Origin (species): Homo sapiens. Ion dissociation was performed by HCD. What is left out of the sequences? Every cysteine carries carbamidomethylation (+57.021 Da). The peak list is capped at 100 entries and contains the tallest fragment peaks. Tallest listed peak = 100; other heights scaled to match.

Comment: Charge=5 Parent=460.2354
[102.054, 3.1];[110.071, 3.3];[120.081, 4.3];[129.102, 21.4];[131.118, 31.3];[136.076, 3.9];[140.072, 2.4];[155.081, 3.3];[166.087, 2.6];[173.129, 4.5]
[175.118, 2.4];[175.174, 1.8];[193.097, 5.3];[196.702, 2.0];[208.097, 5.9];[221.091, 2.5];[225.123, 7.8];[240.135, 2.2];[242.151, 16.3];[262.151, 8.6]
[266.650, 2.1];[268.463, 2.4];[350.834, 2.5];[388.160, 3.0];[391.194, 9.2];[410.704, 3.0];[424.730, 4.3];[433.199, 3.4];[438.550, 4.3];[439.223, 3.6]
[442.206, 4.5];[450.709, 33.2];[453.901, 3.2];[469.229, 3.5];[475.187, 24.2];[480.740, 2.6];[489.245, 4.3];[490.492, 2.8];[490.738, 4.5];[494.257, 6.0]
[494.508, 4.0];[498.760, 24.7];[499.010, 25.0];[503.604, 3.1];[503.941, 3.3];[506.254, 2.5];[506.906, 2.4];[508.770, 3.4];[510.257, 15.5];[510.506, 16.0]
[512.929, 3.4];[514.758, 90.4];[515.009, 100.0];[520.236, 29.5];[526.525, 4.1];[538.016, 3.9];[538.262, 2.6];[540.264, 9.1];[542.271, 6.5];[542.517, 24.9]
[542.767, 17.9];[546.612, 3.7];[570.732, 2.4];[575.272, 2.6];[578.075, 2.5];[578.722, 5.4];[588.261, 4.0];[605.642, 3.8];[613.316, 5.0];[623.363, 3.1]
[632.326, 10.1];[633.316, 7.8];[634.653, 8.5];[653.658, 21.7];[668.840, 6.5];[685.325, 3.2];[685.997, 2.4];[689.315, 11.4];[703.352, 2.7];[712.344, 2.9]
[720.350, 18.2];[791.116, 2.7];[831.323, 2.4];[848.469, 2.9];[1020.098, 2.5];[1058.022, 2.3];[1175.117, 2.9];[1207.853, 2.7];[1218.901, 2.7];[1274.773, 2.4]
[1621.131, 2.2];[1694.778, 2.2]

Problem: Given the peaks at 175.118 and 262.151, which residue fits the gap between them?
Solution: The match is serine (S): gap 87.033, residue mass 87.032.

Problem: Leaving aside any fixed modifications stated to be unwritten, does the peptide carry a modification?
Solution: Yes, it carries oxidation on M11.

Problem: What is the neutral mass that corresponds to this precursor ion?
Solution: Result 2296.141 Da; calc: (m/z − 1.00728) × 5.

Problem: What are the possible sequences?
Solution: LQPGSPRKPPM[+15.9949]DEKSLEESR [99%]

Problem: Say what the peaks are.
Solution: immonium E = 102.054, y1 = 175.118, b2-NH3 = 225.123, b2 = 242.151, y2 = 262.151, y3 = 391.194, y7 2+ = 424.730, y8-NH3 2+ = 480.740, y8 2+ = 489.245, y4 = 520.236, y15 3+ = 605.642, y5 = 633.316, y16 3+ = 634.653, y17 3+ = 653.658, y18 3+ = 685.997, y6 = 720.350

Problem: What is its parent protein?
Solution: Glutathione S-transferase A2 (GSTA2, P09210), residues 198 to 217.

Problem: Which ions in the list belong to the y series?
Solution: y1, y2, y3, y4, y5, y6, y7, y8, y15, y16, y17 and y18.

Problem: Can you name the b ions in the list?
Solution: b2.